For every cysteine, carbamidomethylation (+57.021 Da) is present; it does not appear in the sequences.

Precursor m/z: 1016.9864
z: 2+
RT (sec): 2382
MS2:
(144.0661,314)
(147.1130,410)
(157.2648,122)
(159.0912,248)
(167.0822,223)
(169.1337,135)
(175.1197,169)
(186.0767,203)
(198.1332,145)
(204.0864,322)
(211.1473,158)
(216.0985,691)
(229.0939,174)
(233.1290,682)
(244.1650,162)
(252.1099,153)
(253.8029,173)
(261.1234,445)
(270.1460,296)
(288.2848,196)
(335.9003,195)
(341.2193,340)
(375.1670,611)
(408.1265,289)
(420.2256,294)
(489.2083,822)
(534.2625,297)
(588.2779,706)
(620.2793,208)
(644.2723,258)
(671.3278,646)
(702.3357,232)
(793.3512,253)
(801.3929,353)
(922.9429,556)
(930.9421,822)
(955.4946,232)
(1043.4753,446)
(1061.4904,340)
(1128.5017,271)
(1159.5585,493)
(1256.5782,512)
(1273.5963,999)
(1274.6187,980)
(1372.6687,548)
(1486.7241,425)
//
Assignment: TAPYNNVNVQNFHNSWK
Conf.: 0.99
PTMs: none
Elemental formula: C91H129N27O27
Theoretical neutral mass: 2031.9551 Da
Error: +1.5 ppm
Bonds covered: 10 of 16
Observed mass: 2031.958 Da
Stretches of unproven order: T1-A2, Y4-N5, V9-F12, S15-W16
Ions assigned:
147.1130,y1 +K
420.2256,y3 +SW
534.2625,y4 +N
671.3278,y5 +H
1159.5585,y9
1273.5963,y10 +N
1372.6687,y11 +V
1486.7241,y12 +N
930.9421,y15++ +PYN
270.1460,b3 +TAP
1043.4753,y8-NH3
1256.5782,y10-NH3
644.2723,b6-NH3
375.1670,PYN internal
489.2083,PYNN internal
588.2779,PYNNV internal
159.0912,imm(W)

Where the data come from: Cleavage enzyme: trypsin. These are HCD spectra.